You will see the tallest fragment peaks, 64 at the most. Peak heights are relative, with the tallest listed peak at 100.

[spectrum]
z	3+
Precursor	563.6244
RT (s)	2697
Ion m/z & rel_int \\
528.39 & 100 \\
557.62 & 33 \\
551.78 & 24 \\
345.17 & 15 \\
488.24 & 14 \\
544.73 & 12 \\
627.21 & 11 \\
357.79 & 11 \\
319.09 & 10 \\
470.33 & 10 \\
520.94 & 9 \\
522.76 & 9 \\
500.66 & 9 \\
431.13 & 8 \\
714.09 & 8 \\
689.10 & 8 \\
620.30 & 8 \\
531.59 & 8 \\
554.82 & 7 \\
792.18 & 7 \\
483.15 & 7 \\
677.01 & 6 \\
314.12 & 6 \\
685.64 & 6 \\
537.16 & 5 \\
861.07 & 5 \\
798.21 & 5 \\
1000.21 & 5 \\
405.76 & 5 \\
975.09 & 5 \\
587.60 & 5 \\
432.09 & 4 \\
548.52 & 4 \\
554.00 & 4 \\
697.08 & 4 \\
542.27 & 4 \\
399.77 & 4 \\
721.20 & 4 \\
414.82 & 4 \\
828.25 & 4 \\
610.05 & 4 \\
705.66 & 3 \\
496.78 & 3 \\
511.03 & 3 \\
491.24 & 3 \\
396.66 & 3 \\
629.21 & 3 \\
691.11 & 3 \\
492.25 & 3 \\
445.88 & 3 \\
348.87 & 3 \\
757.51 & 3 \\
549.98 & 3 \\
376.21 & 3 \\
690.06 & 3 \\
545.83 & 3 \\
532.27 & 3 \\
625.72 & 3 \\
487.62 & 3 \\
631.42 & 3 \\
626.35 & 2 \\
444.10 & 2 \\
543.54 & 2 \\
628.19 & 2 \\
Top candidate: [TMT6plex]-GIQVSNN[Deamidated]GPC[Carbamidomethyl]LGSR [95%]
Formula: C66[13C]4H118N21[15N]O24S | Matched intensity: 52% | Bonds covered: 6 of 13 | Protein match: Long-chain-fatty-acid--CoA ligase 1 (Acsl1, P41216) | Taxon: Mus musculus | Precursor neutral mass: 1687.851 Da | Residues the ladder does not order: G1-Q3, N7-G8, P9-L11, G12-R14
Ion assignments:
m/z 319.09: y_3
m/z 689.10: y_6
m/z 345.17: y_6(2+)
m/z 431.13: y_8(2+)
m/z 488.24: y_9(2+)
m/z 531.59: y_10(2+)
m/z 528.39: b_3
m/z 627.21: b_4
m/z 357.79: b_5(2+)
m/z 828.25: b_6
m/z 500.66: b_8(2+)
m/z 522.76: y_10-18(2+)
m/z 714.09: b_5 or b_12(2+)
m/z 557.62: parent-18(3+)
m/z 628.19: b_4 13C
m/z 690.06: y_6 13C

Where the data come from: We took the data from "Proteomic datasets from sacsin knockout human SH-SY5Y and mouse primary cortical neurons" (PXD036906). The origin of the sample is Mus musculus. Proteolytic enzyme: trypsin. Which fragmentation method? CID. MS2 resolution: low (0.5 m/z tolerance).